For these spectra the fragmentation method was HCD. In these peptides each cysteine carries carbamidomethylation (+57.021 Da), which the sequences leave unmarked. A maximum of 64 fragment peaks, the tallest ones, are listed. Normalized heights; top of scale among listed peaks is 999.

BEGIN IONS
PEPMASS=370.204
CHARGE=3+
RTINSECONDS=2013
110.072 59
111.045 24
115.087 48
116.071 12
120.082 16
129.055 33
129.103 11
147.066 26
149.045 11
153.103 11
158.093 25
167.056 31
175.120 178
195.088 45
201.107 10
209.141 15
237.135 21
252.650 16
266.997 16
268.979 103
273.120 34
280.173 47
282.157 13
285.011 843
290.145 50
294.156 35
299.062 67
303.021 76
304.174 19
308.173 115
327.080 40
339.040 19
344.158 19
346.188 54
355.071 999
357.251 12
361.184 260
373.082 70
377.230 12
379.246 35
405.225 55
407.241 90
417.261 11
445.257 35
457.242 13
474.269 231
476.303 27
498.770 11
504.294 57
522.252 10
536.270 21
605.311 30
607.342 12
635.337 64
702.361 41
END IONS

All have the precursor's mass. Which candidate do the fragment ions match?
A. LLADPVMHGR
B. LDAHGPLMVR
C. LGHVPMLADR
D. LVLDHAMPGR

C, sequence LGHVPMLADR. Matched b and y ions: 1 for A, 2 for B, 11 for C and 1 for D.

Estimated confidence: very high
Ion assignments: 361.184 -> y3, 474.269 -> y4, 175.120 -> y1, 308.173 -> b3, 407.241 -> b4, 635.337 -> b6, 110.072 -> immonium H, 504.294 -> b5, 290.145 -> y2, 702.361 -> y6, 379.246 -> a4, 294.156 -> y5-H2O^2, 273.120 -> y2-NH3, 605.311 -> y5, 476.303 -> a5, 158.093 -> y1-NH3, 344.158 -> y3-NH3, 252.650 -> b5^2, 457.242 -> y4-NH3, 607.342 -> a6, 153.103 -> b2-H2O